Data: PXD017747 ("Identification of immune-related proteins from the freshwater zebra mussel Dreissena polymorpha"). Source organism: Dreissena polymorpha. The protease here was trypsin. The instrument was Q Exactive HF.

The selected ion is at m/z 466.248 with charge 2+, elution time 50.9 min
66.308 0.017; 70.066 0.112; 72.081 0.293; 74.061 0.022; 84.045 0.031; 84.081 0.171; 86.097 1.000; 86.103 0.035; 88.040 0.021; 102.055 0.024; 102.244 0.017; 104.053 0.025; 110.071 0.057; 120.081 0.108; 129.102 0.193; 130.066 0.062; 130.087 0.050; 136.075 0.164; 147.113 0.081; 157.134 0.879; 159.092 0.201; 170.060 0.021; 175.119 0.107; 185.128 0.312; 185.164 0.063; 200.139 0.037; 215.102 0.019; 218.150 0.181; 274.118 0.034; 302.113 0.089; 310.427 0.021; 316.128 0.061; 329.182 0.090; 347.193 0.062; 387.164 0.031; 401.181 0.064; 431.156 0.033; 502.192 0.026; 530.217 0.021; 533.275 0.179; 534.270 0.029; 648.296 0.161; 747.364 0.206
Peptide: ALVDWEAK
Posterior probability: 0.99
Monoisotopic mass: 930.4811 Da; Share of listed intensity explained: 84%; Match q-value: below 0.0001; Order not shown by the fragments: A1-L2
Peaks accounted for:
m/z 72.081: V immonium
m/z 84.045: E-H2O immonium
m/z 84.081: K-NH3 immonium
m/z 86.097: L/I immonium
m/z 88.040: D immonium
m/z 102.055: E immonium
m/z 129.102: y1-H2O
m/z 130.087: y1-NH3
m/z 147.113: y1
m/z 157.134: a2
m/z 159.092: W immonium
m/z 185.128: b2
m/z 200.139: y2-H2O
m/z 215.102: VD internal
m/z 218.150: y2
m/z 274.118: DW-CO internal
m/z 302.113: DW internal
m/z 316.128: WE internal
m/z 329.182: y3-H2O
m/z 347.193: y3
m/z 387.164: WEA internal
m/z 401.181: VDW internal
m/z 431.156: DWE internal
m/z 502.192: DWEA internal
m/z 533.275: y4
m/z 648.296: y5
m/z 747.364: y6